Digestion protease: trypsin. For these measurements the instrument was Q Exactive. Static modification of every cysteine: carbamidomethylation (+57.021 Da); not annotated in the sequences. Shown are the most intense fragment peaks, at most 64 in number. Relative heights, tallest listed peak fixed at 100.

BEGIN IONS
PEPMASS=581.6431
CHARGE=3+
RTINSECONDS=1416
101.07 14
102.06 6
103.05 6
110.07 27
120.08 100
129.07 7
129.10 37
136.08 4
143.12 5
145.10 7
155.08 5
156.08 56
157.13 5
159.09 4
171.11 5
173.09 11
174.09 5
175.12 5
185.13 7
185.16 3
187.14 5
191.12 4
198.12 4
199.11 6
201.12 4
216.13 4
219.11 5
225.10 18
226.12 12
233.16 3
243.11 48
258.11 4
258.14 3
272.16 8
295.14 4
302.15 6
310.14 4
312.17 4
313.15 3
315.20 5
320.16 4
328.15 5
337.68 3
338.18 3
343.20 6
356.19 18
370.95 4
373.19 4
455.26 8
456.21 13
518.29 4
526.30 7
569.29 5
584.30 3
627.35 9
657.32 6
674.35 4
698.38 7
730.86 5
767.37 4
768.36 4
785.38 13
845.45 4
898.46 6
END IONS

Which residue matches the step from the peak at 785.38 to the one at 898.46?
gap=113.08; residue=leucine or isoleucine (L/I); residue mass=113.08

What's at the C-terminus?
H, that is, histidine.

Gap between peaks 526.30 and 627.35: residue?
The spacing of 101.05 matches threonine (T), whose residue mass is 101.05.

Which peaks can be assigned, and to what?
y1	156.08
y2	243.11
y3	356.19
y4	455.26
y5	526.30
y6	627.35
y7	698.38
y8	845.45
b6	657.32
b7	785.38
b8	898.46
y2-H2O	225.10
y3-H2O	338.18
b3-H2O	312.17
b3-NH3	313.15
b6-H2O^2+	320.16
b7-H2O	767.37
b7-NH3	768.36
a2	174.09
AV-CO internal	143.12
AT-CO internal	145.10
AT-H2O internal	155.08
AV internal	171.11
AT internal	173.09
FA-CO internal	191.12
SK-H2O internal	198.12
PT internal	199.11
IS internal	201.12
SK internal	216.13
FA internal	219.11
EQ internal	258.11
TAV internal	272.16
PTE-H2O internal	310.14
PTE internal	328.15
ATAV internal	343.20
PTEQ internal	456.21
PTEQL internal	569.29
Q immonium	101.07
E immonium	102.06
H immonium	110.07
F immonium	120.08

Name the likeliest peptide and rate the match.
- NSKPTEQLFATAVISH - 99%

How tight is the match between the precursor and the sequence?
m/z calculated: 581.6406. Resulting error: +4.3 ppm.

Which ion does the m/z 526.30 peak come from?
The signal at m/z 526.30 corresponds to y5, namely the last 5 residues (AVISH), charge 1+.